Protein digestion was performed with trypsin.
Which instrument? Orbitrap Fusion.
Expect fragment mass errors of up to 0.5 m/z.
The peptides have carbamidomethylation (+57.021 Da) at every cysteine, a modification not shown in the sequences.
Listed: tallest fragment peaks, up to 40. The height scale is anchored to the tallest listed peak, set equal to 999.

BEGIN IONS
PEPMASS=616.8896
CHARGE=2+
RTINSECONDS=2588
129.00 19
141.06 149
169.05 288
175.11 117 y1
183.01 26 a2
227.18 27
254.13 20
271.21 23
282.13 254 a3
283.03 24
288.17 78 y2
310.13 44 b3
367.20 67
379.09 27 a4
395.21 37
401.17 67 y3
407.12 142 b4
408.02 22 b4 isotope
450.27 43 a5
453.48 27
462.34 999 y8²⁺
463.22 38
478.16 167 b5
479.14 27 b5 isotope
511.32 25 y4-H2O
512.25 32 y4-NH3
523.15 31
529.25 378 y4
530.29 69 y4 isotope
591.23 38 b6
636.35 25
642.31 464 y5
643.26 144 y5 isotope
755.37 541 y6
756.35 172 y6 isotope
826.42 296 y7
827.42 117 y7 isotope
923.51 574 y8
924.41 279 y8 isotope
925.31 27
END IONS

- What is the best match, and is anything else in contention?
  [-17.0265]-QVVPALIQLLR, 99%

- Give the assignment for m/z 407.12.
  m/z 407.12 is b4: the first 4 residues (QVVP), charge 1+.

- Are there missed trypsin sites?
  Missed cleavages: none.